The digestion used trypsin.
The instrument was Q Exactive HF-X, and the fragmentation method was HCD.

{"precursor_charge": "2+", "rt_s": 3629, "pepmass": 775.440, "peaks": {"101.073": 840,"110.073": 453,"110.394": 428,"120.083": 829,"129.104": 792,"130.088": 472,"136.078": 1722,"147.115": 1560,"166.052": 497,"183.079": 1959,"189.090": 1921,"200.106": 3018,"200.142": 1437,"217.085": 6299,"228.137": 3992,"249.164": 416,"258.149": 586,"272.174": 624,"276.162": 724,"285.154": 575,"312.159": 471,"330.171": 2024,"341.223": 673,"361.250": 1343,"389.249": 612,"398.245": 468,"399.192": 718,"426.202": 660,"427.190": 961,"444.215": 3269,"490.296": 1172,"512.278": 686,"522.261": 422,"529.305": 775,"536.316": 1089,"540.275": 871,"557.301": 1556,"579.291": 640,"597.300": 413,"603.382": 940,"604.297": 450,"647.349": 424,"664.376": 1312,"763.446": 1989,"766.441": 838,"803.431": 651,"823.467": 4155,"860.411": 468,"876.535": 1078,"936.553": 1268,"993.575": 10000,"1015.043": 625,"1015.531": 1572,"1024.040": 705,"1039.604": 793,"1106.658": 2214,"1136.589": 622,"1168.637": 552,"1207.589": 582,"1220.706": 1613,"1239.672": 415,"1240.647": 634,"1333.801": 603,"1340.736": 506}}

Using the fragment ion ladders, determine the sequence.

Precursor at m/z 775.440 and 2+, hence neutral mass 1548.865 Da.

With water plus a proton (19.018) as the starting point, the y ladder from the C-terminus reads:
y1 147.115: +128.097 = K
y3 361.250: +214.135 = a gap consistent with L/I + T
y4 490.296: +129.046 = E
y5 603.382: +113.086 = L/I
y6 766.441: +163.059 = Y
y7 823.467: +57.026 = G
y8 936.553: +113.086 = L/I
y9 993.575: +57.022 = G
y10 1106.658: +113.083 = L/I
y11 1220.706: +114.048 = N
y12 1333.801: +113.095 = L/I
Gap between the last y ion and the whole peptide (MH+): 216.07 = a gap consistent with D + T, or E + S

b series, N-terminal residue first, counted from a proton (1.007):
b2 217.085: +216.078 = a gap consistent with D + T, or E + S
b3 330.171: +113.086 = L/I
b4 444.215: +114.044 = N
b5 557.301: +113.086 = L/I

Partial sequence: (216.078 Da)LNLGLGYLE(214.135 Da)K. Mass does not tell L from I, so L stands for either.

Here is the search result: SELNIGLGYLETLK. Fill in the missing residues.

- SE: calculated 216.075, observed 216.078
- TL: calculated 214.132, observed 214.135
Calculated mass 1548.840 Da; observed 1548.865 Da.

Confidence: 99%
Identified fragments: 129.104 y1-H2O, 130.088 y1-NH3, 136.078 imm Y, 147.115 y1, 189.090 a2, 200.142 internal LN-CO, 217.085 b2, 228.137 internal LN, 312.159 b3-H2O, 330.171 b3, 341.223 internal LNI, 361.250 y3, 398.245 internal LNIG, 426.202 b4-H2O, 427.190 b4-NH3, 444.215 b4, 490.296 y4, 529.305 a5, 540.275 b5-NH3, 557.301 b5, 597.300 b6-NH3, 603.382 y5, 766.441 y6, 823.467 y7, 936.553 y8, 993.575 y9, 1106.658 y10, 1220.706 y11, 1333.801 y12